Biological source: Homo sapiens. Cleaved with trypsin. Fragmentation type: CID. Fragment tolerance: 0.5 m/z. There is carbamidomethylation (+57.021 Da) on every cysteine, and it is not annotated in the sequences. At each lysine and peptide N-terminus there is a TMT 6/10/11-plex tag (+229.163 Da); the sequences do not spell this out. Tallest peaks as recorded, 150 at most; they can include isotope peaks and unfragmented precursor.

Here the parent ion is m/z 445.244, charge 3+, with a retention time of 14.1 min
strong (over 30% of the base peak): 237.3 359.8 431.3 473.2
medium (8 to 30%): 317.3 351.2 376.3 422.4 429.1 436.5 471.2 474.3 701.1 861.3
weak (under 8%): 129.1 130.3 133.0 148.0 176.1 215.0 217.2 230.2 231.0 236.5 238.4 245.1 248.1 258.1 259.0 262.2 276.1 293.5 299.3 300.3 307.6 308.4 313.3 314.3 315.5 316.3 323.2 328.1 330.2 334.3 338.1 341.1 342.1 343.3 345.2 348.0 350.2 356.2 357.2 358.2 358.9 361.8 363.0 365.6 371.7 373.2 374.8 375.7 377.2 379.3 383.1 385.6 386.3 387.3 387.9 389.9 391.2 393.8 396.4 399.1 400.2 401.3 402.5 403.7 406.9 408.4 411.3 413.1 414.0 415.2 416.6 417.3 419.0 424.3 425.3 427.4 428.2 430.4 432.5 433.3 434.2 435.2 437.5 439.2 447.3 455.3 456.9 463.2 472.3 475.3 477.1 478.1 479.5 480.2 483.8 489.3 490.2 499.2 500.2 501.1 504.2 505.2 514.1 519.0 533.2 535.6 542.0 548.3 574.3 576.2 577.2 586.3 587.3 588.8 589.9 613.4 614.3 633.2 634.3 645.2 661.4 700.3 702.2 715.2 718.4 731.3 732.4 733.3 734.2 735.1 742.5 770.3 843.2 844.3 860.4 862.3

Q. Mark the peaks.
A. y1 (376.3), y2 (473.2), y2²⁺ (237.3), y3²⁺ (317.3), b2 (471.2), b3 (586.3), b4 (701.1), b4²⁺ (351.2), b5 (861.3), b5²⁺ (431.3), y1+i (377.2), b2+i (472.3), y2+i (474.3), b3+i (587.3), b4+i (702.2), b5+i (862.3)

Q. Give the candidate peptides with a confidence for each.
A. IQDDCPK
Posterior probability: 98%

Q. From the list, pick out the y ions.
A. y1, y2 and y3.

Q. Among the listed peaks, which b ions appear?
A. b2, b3, b4 and b5.

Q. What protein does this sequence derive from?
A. Type-1 angiotensin II receptor (AGTR1, P30556), residues 14 to 20.